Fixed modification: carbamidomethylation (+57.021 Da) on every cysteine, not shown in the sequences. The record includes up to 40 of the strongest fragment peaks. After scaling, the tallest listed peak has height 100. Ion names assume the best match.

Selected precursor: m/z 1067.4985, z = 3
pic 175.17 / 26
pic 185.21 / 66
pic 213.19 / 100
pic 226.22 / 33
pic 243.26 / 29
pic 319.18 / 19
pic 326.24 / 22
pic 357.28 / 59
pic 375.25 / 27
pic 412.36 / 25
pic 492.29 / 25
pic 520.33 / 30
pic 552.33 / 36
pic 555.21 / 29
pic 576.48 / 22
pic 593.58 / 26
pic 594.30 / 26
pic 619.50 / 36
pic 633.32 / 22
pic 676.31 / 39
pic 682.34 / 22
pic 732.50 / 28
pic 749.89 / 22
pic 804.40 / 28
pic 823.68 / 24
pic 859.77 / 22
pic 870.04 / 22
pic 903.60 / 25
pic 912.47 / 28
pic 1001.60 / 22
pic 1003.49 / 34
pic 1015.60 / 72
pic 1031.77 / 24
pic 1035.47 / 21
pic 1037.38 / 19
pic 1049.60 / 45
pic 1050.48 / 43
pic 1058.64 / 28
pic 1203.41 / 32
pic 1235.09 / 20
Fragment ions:
175.17  y1 +R
319.18  y3 +GS
676.31  y6 +PEM
804.40  y7 +K
1015.60  y9 +PN
682.34  y12^2 +PNH
1235.09  y22^2
213.19  b2 +LV
326.24  b3 +I
732.50  b6 +ENY
552.33  b5-NH3
185.21  a2
Candidate: LVIENYPQGESEMVTM[Oxidation]PNHPNKPEMGSR
Match confidence: 0.50
Close rivals: LVIENYPQGESEM[Oxidation]VTMPNHPNKPEMGSR (confidence 0.40)
Positional isomers that this scan does not fully resolve.
Measured neutral mass: 3199.474 Da

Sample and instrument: The sample material stems from Salmonella phage SPN3US. Conditions of this sample: material: cells; medium: M9CA medium with glucose. Digestion enzyme: trypsin. MS/MS acquired on Orbitrap Fusion Lumos. Expect fragment mass errors of up to 0.5 m/z.